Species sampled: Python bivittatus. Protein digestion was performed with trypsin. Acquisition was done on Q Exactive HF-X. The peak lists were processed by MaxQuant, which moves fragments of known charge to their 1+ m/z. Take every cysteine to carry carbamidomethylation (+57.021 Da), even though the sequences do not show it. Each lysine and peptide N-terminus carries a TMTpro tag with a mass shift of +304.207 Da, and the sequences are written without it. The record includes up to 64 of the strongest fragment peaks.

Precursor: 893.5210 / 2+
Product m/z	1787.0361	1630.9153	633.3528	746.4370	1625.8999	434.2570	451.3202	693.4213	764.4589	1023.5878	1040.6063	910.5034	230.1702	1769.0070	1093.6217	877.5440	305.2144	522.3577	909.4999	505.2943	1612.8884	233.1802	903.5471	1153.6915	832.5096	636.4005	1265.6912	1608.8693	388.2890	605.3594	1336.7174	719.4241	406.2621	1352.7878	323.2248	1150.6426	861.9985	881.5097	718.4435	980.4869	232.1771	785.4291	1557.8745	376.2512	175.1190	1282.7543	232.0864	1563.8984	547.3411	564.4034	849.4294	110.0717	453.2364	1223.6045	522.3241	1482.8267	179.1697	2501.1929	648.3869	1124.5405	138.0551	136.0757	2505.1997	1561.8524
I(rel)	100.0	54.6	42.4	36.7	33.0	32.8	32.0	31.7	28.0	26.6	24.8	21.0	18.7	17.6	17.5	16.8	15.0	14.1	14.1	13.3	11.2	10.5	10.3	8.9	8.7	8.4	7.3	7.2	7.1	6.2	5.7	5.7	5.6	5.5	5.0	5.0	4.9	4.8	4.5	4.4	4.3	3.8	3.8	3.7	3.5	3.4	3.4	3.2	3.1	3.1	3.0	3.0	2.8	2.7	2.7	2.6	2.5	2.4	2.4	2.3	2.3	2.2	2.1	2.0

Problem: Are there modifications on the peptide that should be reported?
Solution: Modifications to report: none.

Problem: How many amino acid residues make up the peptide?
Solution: It has 11 residues.

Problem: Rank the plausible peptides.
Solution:
#1 EAQIYLAGNAK (prob. 99%)

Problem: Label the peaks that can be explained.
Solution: 136.0757 = imm(Y) | 305.2144 = whole tag | 406.2621 = a1+ | 434.2570 = b1+ | 451.3202 = y1+ | 505.2943 = b2+ | 522.3577 = y2+ | 605.3594 = a3+ | 633.3528 = b3+ | 636.4005 = y3+ | 693.4213 = y4+ | 718.4435 = a4+ | 746.4370 = b4+ | 764.4589 = y5+ | 877.5440 = y6+ | 881.5097 = a5+ | 909.4999 = b5+ | 1023.5878 = y7-NH3+ | 1040.6063 = y7+ | 1093.6217 = b7+ | 1150.6426 = b8+ | 1153.6915 = y8+ | 1352.7878 = y10+

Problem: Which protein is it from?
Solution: NADPH-dependent diflavin oxidoreductase 1 (NDOR1, A0A9F5ILT5), residues 651 to 661.

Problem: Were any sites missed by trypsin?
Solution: No.

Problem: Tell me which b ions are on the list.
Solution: b1, b2, b3, b4, b5, b7 and b8.